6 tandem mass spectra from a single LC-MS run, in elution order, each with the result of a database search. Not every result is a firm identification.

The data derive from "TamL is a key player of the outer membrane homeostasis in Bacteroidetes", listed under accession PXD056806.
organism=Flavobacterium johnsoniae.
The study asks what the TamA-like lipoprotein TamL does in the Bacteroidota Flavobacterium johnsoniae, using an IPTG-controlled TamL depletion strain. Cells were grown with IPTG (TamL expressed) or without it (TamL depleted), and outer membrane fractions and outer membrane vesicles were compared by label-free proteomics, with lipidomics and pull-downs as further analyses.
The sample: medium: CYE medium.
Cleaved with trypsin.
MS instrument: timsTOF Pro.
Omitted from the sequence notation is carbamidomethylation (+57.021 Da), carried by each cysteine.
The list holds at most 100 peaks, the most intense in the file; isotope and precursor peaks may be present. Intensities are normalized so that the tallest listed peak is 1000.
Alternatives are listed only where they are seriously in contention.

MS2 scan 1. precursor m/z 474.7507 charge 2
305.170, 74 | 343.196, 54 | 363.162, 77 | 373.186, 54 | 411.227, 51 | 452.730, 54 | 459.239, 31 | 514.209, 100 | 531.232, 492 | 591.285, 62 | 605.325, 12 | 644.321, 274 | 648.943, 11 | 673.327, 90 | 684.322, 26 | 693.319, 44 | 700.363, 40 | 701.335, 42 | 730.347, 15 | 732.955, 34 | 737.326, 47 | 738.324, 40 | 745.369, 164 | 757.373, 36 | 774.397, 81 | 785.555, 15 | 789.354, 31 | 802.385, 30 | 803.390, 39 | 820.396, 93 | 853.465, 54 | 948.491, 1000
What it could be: no peptide assigned

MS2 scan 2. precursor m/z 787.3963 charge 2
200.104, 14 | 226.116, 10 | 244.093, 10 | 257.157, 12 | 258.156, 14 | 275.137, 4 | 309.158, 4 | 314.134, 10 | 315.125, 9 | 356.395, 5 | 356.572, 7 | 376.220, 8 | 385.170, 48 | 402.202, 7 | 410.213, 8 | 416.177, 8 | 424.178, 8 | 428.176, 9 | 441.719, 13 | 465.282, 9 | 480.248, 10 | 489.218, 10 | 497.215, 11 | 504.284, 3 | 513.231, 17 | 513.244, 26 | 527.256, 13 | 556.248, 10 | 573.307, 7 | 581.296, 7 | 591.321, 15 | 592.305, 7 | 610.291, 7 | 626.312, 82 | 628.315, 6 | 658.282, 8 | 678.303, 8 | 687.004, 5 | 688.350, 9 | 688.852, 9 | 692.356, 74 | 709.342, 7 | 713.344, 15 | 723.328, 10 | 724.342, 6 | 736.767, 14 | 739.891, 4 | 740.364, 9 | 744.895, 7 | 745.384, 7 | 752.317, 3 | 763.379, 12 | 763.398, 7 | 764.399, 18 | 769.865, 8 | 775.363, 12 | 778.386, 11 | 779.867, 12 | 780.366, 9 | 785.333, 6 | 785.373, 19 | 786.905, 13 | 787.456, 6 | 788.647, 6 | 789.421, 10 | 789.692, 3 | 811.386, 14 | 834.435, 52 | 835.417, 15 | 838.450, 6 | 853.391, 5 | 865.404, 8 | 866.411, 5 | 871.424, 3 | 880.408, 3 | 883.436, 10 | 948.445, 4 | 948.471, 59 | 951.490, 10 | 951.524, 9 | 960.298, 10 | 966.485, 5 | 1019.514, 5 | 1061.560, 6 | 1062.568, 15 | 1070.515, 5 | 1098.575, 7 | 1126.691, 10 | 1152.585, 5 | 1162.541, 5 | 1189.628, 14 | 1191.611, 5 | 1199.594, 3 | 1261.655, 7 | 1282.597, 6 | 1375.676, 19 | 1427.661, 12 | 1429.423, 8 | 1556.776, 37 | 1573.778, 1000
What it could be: unidentified

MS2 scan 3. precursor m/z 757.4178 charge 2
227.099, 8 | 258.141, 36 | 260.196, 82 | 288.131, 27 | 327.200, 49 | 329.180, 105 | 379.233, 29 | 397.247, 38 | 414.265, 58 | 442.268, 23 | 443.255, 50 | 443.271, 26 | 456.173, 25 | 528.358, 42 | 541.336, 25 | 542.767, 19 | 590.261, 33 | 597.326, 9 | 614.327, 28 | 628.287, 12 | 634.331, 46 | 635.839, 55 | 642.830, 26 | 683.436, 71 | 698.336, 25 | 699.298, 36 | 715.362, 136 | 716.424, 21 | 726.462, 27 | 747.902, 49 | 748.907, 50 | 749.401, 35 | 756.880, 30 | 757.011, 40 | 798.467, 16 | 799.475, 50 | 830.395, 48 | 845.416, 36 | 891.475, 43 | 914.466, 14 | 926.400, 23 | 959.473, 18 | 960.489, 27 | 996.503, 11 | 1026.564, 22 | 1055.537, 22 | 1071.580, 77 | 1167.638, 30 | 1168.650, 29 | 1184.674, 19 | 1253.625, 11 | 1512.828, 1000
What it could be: no confident match
Seems to contain ions of: GLSALLKDPENDIK [z=2] - y2 260.196, b4 329.180, b5 442.268, y6 715.362, b8 798.467, y7 830.395

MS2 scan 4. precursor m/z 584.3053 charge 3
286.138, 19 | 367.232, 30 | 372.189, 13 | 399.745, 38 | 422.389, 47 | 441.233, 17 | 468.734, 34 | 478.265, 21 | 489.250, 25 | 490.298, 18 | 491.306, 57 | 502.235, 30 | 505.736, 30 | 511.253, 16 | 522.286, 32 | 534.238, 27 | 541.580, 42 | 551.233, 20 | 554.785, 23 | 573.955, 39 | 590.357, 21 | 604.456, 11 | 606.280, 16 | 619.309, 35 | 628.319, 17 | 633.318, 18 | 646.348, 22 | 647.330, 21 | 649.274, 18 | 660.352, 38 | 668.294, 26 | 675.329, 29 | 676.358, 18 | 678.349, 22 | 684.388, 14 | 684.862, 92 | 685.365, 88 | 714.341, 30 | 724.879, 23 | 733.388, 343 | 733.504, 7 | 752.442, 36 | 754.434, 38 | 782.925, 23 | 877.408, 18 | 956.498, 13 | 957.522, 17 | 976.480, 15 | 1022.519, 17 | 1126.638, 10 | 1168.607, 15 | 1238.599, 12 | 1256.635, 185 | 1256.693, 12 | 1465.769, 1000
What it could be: unassigned

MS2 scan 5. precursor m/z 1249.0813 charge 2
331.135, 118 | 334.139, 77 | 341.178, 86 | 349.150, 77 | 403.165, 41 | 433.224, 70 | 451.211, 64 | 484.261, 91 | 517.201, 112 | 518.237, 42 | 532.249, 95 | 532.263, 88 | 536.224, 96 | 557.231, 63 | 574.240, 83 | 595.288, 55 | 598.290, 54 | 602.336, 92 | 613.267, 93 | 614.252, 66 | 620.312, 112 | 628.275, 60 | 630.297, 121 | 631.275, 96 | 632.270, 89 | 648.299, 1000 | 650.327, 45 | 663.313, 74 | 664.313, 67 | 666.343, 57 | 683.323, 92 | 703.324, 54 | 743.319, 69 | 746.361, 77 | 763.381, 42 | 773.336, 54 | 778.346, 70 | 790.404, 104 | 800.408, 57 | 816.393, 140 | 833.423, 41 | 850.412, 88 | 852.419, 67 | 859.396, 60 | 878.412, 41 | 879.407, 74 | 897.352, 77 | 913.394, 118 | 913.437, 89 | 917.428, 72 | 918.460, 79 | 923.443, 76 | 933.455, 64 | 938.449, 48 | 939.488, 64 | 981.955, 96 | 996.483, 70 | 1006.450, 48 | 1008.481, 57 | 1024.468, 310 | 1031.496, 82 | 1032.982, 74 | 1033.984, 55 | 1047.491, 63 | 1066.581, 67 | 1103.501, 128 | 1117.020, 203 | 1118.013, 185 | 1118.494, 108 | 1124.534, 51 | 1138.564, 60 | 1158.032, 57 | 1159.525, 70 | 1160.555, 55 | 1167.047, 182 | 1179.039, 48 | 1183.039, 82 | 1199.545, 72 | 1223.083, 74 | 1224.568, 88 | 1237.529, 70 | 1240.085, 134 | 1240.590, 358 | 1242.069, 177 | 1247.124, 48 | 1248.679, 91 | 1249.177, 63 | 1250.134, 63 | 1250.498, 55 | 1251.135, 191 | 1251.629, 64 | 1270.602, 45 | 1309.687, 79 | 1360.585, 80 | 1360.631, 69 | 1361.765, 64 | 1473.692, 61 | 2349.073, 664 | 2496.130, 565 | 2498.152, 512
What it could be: unknown

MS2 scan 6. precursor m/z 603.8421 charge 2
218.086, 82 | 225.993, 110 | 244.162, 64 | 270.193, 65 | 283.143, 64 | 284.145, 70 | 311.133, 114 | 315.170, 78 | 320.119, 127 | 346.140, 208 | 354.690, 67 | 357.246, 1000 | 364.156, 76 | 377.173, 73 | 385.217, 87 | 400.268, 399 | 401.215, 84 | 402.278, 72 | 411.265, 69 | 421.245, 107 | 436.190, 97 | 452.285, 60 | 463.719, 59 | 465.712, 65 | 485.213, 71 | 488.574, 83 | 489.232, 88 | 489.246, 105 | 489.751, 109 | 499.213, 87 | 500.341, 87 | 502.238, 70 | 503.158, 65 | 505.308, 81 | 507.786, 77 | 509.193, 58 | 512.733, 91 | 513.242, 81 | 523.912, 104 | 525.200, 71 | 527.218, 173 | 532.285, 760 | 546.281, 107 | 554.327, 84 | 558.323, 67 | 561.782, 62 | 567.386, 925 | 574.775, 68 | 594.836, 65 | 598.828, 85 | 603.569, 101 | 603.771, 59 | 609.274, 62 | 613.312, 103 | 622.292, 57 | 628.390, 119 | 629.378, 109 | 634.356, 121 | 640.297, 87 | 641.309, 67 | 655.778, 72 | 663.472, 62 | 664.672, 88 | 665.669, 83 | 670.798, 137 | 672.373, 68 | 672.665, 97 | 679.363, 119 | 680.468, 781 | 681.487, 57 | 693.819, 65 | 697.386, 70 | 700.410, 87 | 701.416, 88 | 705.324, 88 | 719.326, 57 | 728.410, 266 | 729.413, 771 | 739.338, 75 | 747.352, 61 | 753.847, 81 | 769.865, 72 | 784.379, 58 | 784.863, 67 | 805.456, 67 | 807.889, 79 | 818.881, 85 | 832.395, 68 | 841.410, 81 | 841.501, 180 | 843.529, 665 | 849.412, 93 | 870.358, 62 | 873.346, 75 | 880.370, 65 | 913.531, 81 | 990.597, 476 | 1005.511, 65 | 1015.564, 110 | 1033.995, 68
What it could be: unknown